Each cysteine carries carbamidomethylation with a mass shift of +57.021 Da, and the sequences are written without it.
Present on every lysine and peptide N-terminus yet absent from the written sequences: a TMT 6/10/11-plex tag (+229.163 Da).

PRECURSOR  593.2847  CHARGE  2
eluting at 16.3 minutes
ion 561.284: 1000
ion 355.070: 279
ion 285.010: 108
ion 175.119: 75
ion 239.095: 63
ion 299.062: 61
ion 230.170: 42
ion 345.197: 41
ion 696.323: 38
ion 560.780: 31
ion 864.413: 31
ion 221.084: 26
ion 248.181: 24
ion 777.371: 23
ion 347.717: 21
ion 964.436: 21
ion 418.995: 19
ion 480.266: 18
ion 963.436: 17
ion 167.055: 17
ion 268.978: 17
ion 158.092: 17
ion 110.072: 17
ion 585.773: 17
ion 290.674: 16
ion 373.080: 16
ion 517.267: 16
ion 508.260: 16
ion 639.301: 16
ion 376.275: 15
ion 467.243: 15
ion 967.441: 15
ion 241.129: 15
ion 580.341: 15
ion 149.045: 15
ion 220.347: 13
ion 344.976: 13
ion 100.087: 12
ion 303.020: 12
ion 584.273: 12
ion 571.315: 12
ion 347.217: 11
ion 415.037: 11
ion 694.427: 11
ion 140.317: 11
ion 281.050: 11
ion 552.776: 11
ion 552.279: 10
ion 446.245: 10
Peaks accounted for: 158.09 is y1-NH3+ | 175.12 is y1+ | 230.17 is cleaved tag | 345.20 is b1+ | 480.27 is a2+ | 508.26 is b2+ | 561.28 is prec-CH4SO++ | 584.27 is prec-H2O++ | 639.30 is b3+ | 696.32 is b4+ | 777.37 is y7-CH4SO+ | 864.41 is b6+
Best match: DYMGPAM[Oxidation]R (90%)
Precursor error: +2.3 ppm | Matched intensity: 56% | Observed mass: 1184.555 Da | Residues the ladder does not order: P5-A6

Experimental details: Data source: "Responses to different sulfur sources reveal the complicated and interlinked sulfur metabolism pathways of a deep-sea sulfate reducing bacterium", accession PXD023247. The sample was sourced from Oceanidesulfovibrio marinus. The sample: run type: fraction series; strain: CS1; material: cells. Proteolytic enzyme: trypsin. Instrument used: Q Exactive Plus. Fragmentation used: HCD.